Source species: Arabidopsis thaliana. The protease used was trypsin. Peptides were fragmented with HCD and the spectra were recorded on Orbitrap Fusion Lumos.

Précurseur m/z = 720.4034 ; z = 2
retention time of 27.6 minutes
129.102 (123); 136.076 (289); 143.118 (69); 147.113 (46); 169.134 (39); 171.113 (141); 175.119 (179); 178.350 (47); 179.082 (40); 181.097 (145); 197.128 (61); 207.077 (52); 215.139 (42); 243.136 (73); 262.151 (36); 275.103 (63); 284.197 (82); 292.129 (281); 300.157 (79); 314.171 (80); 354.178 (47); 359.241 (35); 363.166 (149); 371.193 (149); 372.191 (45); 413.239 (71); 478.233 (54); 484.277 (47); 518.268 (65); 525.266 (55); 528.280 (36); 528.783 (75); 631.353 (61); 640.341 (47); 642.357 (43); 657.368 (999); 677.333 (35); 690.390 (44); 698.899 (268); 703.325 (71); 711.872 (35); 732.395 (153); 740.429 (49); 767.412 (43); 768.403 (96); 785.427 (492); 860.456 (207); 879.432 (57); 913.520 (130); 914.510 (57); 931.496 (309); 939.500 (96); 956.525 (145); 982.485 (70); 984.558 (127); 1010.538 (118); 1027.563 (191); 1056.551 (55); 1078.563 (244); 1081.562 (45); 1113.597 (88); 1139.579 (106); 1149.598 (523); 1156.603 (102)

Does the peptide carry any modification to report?
Affirmative: carbamylation on K6.

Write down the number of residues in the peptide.
Peptide length = 13 residues.

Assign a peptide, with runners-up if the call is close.
1) IGIEAK[+43.0058]QPNSAIR [0.90]

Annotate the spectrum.
ion	m/z
y_1	175.119
y_3	359.241
y_6	657.368
y_7	785.427
y_8	956.525
y_9	1027.563
y_10	1156.603
b_2	171.113
b_3	284.197
b_4	413.239
b_5	484.277
b_10	1081.562
y_6-NH3	640.341
y_7-H2O	767.412
y_7-NH3	768.403
y_8-NH3	939.500
y_9-NH3	1010.538
y_10-NH3	1139.579
a_2	143.118
internal-GIE	300.157
internal-IEA	314.171
internal-GIEA	371.193

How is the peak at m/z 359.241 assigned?
The ion observed at m/z 359.241 is y_3. It represents the last 3 residues (AIR), charge 1+.

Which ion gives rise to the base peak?
The signal at m/z 657.368 is annotated y_6: the last 6 residues (PNSAIR), charge 1+.